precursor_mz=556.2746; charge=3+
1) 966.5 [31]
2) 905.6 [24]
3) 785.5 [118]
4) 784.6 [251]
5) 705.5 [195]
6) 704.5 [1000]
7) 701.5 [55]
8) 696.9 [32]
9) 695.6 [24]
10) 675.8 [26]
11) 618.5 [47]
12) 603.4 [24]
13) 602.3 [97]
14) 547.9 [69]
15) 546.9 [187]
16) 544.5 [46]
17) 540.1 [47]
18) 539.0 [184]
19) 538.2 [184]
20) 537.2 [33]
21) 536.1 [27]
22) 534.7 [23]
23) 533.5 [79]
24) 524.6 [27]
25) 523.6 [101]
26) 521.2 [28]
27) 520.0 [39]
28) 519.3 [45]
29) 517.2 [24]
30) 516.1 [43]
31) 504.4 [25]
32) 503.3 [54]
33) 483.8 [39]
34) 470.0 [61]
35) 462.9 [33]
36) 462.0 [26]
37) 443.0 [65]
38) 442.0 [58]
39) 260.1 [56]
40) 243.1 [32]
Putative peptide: VC[Carbamidomethyl]GDSDKGFVVIN[Deamidated]QK
Match confidence: 75%
Runners-up: VC[Carbamidomethyl]GDSDKGFVVINQ[Deamidated]K [25%]
Source protein: T-complex protein 1 subunit zeta (Cct6a, P80317)
Location: 281-295
Observed mass: 1665.802 Da
Fragment annotation for the leading candidate: y4 at 503.3, y5 at 602.3, y6 at 701.5, y8 at 905.6, y11²⁺ at 618.5, y12²⁺ at 675.8, y13²⁺ at 704.5, y14²⁺ at 784.6, y14³⁺ at 523.6, b2 at 260.1, b5 at 519.3, b9 at 966.5, b9²⁺ at 483.8, b10²⁺ at 533.5, b13²⁺ at 696.9, y5 M+1 at 603.4

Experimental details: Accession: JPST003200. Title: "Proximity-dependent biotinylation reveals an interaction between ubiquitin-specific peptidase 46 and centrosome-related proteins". Source organism: Mus musculus. The protein sample was treated with trypsin for digestion. Fragments were measured at unit resolution, so match them within 0.5 m/z.